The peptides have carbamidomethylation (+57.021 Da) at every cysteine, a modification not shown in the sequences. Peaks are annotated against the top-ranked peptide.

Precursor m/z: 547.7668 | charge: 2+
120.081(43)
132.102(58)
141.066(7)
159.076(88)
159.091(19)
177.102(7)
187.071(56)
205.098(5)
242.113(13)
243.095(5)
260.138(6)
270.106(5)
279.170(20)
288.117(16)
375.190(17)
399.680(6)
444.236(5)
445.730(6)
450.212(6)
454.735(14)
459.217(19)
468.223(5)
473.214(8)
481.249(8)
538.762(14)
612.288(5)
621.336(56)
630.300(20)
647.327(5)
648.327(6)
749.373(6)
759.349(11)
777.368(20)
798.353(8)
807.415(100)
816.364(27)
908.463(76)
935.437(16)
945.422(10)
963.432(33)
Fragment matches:
* 120.08 = Imm-F
* 132.10 = y1
* 159.08 = a2
* 159.09 = Imm-W
* 177.10 = internal GF-CO
* 187.07 = b2
* 205.10 = internal GF
* 270.11 = b3-H2O
* 279.17 = y2
* 288.12 = b3
* 399.68 = b7-H2O++
* 444.24 = internal TWR
* 445.73 = y7-H2O++
* 454.74 = y7++
* 473.21 = b8-H2O++
* 481.25 = y8-H2O++
* 538.76 = parent-H2O++
* 612.29 = b5-H2O
* 621.34 = y5
* 630.30 = b5
* 759.35 = b6
* 798.35 = b7-H2O
* 807.42 = y6
* 816.36 = b7
* 908.46 = y7
* 935.44 = a8
* 945.42 = b8-H2O
* 963.43 = b8
Proposed peptides:
1) DATWREGFL, very strong
PTMs: none; Monoisotopic mass: 1093.5193 Da; Precursor mass error: -0.2 ppm; Bond coverage: 7 of 8; Measured neutral mass: 1093.519 Da

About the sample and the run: Sample conditions: run type: standard. Fragmentation | HCD. Source: synthetic peptides.